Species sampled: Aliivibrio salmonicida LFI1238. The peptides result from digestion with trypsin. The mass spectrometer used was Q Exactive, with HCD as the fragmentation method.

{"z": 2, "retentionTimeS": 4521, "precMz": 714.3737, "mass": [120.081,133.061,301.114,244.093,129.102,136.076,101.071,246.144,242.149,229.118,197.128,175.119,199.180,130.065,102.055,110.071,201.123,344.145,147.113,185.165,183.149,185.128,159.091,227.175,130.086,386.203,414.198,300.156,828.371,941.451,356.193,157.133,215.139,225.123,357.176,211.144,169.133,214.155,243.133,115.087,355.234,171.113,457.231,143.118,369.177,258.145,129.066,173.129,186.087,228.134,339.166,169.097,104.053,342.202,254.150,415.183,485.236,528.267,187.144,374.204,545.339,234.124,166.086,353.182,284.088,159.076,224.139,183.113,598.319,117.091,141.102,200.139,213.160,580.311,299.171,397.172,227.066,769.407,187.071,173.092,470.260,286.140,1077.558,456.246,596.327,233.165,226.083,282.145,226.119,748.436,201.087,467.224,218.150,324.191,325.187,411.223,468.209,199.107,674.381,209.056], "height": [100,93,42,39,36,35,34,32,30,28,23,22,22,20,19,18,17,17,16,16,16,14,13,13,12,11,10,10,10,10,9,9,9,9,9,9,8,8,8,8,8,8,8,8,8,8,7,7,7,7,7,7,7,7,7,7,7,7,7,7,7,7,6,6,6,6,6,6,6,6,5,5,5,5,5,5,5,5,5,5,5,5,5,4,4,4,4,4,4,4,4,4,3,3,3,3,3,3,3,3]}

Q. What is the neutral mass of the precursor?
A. 1426.733 Da, found by subtracting 1.00728 from the m/z and multiplying the difference by 2.

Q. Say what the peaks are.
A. y1 133.061 | y2 246.144 | y3 374.204 | b2 244.093 | b3 301.114 | b4 414.198 | b5 485.236 | b6 598.319 | b8 828.371 | b9 941.451 | y2-18 228.134 | y2-17 229.118 | y3-18 356.193 | y3-17 357.176 | y4-17 470.260 | b2-18 226.083 | b2-17 227.066 | b3-17 284.088 | b4-17 397.172 | b5-18 467.224 | b5-17 468.209 | b6-18 580.311 | a4 386.203 | internal-GIA 242.149 | internal-QGI 299.171 | internal-ALD 300.156 | internal-DLL 342.202 | internal-LDD 344.145 | internal-LLQ 355.234 | internal-ALDD 415.183 | internal-LDDL 457.231 | Imm-Q 101.071

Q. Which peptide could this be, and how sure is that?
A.
* DQGIALDDLLQLN | high